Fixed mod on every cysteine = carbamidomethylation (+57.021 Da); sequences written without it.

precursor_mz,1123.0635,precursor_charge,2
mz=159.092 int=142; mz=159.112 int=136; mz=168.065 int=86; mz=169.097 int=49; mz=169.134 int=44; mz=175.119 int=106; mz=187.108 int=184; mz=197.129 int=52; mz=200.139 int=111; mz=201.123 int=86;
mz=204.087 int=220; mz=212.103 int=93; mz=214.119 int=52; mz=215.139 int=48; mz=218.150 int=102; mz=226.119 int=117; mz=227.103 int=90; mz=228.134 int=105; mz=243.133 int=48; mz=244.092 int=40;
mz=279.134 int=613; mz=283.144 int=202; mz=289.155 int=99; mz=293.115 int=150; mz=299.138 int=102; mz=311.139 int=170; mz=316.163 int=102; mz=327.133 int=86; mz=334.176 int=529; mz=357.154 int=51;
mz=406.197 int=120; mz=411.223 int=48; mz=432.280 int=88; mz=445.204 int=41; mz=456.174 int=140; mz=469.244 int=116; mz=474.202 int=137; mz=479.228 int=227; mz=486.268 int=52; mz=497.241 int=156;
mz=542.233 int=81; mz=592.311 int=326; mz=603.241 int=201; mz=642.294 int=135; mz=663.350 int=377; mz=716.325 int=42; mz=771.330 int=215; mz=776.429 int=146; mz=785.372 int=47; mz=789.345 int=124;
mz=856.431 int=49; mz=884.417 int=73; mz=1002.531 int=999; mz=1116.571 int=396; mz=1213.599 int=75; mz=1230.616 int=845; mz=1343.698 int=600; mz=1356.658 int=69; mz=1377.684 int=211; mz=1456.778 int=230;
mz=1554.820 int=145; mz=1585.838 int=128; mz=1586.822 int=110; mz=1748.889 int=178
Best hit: SVFYYEILNNPELACTLAK
Estimated probability: 99%
Modifications: only the fixed ones
Backbone bonds with an ion: 14 of 18
Source protein: 14-3-3 protein theta (Ywhaq, P68254)
Residues: 175-193
Protein's organism: Mus musculus
Observed mass: 2244.112 Da
Cleavage: one end was not made by the enzyme
Assigned peaks:
ion	m/z
a2	159.11
b2-H2O	169.10
b2	187.11
int. TL-H2O	197.13
y2-H2O	200.14
y2-NH3	201.12
int. NP	212.10
int. TL	215.14
y2	218.15
int. PE	227.10
int. LN	228.13
int. EI	243.13
int. FY-CO	283.14
int. YE	293.12
int. YY-CO	299.14
int. FY	311.14
b3-H2O	316.16
int. YY	327.13
b3	334.18
int. YEI	406.20
int. PELA	411.22
y4	432.28
int. YYE	456.17
a4	469.24
int. FYY	474.20
b4-H2O	479.23
b4	497.24
y5	592.31
int. FYYE	603.24
b5-H2O	642.29
y6	663.35
b6-H2O	771.33
y7	776.43
b6	789.35
b7-H2O	884.42
y9	1002.53
y10	1116.57
y11-NH3	1213.60
y11	1230.62
y12	1343.70
y13	1456.78
y14	1585.84
y15	1748.89

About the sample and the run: The sample was obtained from Mus musculus. The sample: strain: NOD; material: pancreatic islets. Protein cleavage by trypsin. The instrument used was timsTOF. Multiply charged fragments may be listed at their singly charged m/z, since the data were charge-deconvoluted.